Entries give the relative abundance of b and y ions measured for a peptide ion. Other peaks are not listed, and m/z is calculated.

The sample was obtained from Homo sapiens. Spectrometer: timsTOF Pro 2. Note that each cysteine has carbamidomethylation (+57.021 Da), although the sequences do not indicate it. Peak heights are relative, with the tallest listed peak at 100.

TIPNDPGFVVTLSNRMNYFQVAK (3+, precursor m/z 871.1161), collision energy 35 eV
592.3453[66] <y5>
679.3377[70] <y11^2>
835.9378[100] <y14^2>
987.5169[47] <y17^2>
1036.0433[68] <y18^2>
1093.5568[90] <y19^2>
1150.5782[50] <y20^2>
1199.1046[56] <y21^2>

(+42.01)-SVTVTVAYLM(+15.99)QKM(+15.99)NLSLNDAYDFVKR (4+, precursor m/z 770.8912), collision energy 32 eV
429.2344[26] <b4>
629.3505[4] <b6>
664.3357[96] <y11^2>
851.4169[31] <y14^2>
915.4644[72] <y15^2>
976.5350[100] <b9>
977.5048[25] <b17^2>
979.4937[8] <y16^2>
1191.0851[43] <y19^2>

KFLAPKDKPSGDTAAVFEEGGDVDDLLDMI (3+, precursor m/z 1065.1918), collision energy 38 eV
378.1693[63] <y3>
460.2918[62] <b4>
491.2534[86] <y4>
642.8510[41] <b12^2>
719.3644[45] <y6>
728.8934[74] <b14^2>
764.4119[80] <b15^2>
813.9461[100] <b16^2>
887.4803[68] <b17^2>
928.5615[33] <b8>
933.4598[55] <y8>
1016.5229[67] <b19^2>
1045.0337[36] <b20^2>
1352.1610[72] <b26^2>
1408.7031[62] <b27^2>
1420.6149[38] <y13>
1466.2166[73] <b28^2>
1567.6832[63] <y14>

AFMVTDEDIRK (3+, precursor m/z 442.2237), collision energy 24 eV
303.2139[64] <y2>
388.2009[56] <y6^2>
416.2980[41] <y3>
438.7247[50] <y7^2>
531.3250[26] <y4>
553.7792[100] <y9^2>
627.3134[78] <y10^2>
660.3675[69] <y5>
775.3945[56] <y6>
876.4421[54] <y7>
975.5106[60] <y8>

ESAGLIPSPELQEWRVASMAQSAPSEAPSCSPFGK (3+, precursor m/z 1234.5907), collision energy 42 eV
458.2245[60] <b5>
571.3086[100] <b6>
668.3614[57] <b7>
695.3181[54] <y6>
810.8698[61] <y16^2>
1004.9588[28] <y20^2>
1141.0677[67] <b21^2>
1220.1023[57] <b23^2>
1566.2317[28] <y29^2>

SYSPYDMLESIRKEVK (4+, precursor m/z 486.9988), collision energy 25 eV
435.1874[63] <b4>
494.7929[94] <y8^2>
551.3350[62] <y9^2>
616.8552[100] <y10^2>
674.3687[83] <y11^2>
713.2777[78] <b6>

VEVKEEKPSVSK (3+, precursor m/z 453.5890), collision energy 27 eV
229.1183[37] <b2>
234.1448[27] <y2>
259.1526[21] <y5^2>
333.2133[23] <y3>
420.2453[18] <y4>
452.2427[40] <y8^2>
516.2902[56] <y9^2>
517.2980[40] <y5>
565.8244[100] <y10^2>
585.3243[26] <b5>
630.3457[44] <y11^2>
645.3930[18] <y6>
714.3668[15] <b6>
774.4356[39] <y7>
842.4618[14] <b7>
903.4782[21] <y8>
1026.5466[24] <b9>
1031.5731[38] <y9>

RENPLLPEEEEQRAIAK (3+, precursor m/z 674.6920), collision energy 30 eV
610.3307[60] <b5>
650.3306[96] <y11^2>
686.4308[84] <y6>
723.4148[81] <b6>
846.4210[66] <b14^2>
902.9630[52] <b15^2>
938.4816[100] <b16^2>
944.5160[44] <y8>
949.5101[68] <b8>
1073.5586[22] <y9>
1207.5953[70] <b10>
1299.6539[26] <y11>

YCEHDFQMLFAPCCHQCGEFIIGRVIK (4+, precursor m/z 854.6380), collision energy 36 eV
490.6820[61] <b7^2>
556.2022[89] <b8^2>
612.7443[50] <b9^2>
685.4719[42] <y6>
852.2981[47] <b6>
945.6244[63] <y8>
980.3567[23] <b7>
987.4789[100] <y16^2>
1022.9975[54] <y17^2>
1096.5317[53] <y18^2>
1111.3972[43] <b8>
1153.0737[62] <y19^2>
1224.4812[6] <b9>
1235.9602[45] <b19^2>

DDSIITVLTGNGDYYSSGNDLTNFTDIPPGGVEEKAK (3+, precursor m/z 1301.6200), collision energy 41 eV
431.1772[80] <b4>
506.2771[68] <y10^2>
544.2613[69] <b5>
703.3985[60] <y6>
744.3774[59] <b7>
857.4615[37] <b8>
958.5092[62] <b9>
1011.5469[67] <y10>
1051.5237[61] <y20^2>
1186.5950[49] <b12>
1301.6190[79] <y24^2>
1301.6219[82] <b13>
1387.6432[100] <y26^2>

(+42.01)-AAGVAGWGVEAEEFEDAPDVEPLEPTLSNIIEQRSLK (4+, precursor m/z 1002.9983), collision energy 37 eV
242.1135[39] <b3>
341.1819[64] <b4>
412.2191[91] <b5>
469.2405[100] <b6>
655.3198[43] <b7>
712.3413[29] <b8>
749.9330[59] <y13^2>
760.4312[57] <y6>
811.4097[40] <b9>
814.4543[30] <y14^2>
919.5227[45] <y16^2>
940.4523[23] <b10>
984.0440[43] <y17^2>
1011.4894[57] <b11>
1033.5782[45] <y18^2>
1091.0917[23] <y19^2>
1139.6180[95] <y20^2>
1140.5320[5] <b12>
1175.1366[35] <y21^2>
1232.6501[46] <y22^2>
1297.1714[62] <y23^2>
1370.7056[25] <y24^2>
1435.2269[5] <y25^2>
1498.8588[5] <y13>

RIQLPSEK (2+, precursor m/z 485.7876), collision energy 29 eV
270.1924[42] <b2>
276.1554[20] <y2>
398.2510[35] <b3>
460.2402[42] <y4>
511.3351[50] <b4>
573.3243[20] <y5>
608.3879[33] <b5>
695.4199[100] <b6>
814.4669[20] <y7>
824.4625[41] <b7>

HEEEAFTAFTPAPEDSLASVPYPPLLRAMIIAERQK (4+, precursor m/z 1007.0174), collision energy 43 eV
267.1088[36] <b2>
429.2638[68] <y7^2>
525.1940[32] <b4>
582.2538[65] <b10^2>
666.2988[69] <b12^2>
743.2995[11] <b6>
744.4363[56] <y6>
818.4900[54] <y14^2>
844.3472[27] <b7>
880.3759[52] <b16^2>
900.0217[40] <y15^2>
915.3843[73] <b8>
936.9180[45] <b17^2>
948.5480[100] <y16^2>
972.4365[44] <b18^2>
988.5608[25] <y8>
998.0822[71] <y17^2>
1015.9525[41] <b19^2>
1041.5983[21] <y18^2>
1062.4528[58] <b9>
1077.1168[61] <y19^2>
1133.6588[49] <y20^2>
1163.5004[32] <b10>
1234.6884[46] <y22^2>
1299.2096[29] <y23^2>
1331.5902[51] <b12>
1347.7360[40] <y24^2>
1431.7809[29] <y26^2>
1483.7322[15] <b27^2>
1641.8813[25] <y30^2>

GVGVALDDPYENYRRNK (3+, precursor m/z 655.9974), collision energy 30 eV
313.1870[41] <b4>
384.2242[64] <b5>
417.2568[30] <y3>
497.3082[58] <b6>
612.3351[47] <b7>
620.3151[53] <y9^2>
677.8286[44] <y10^2>
735.3420[100] <y11^2>
791.8840[50] <y12^2>
827.4026[97] <y13^2>
876.9368[31] <y14^2>
905.4476[75] <y15^2>
1116.5208[36] <b11>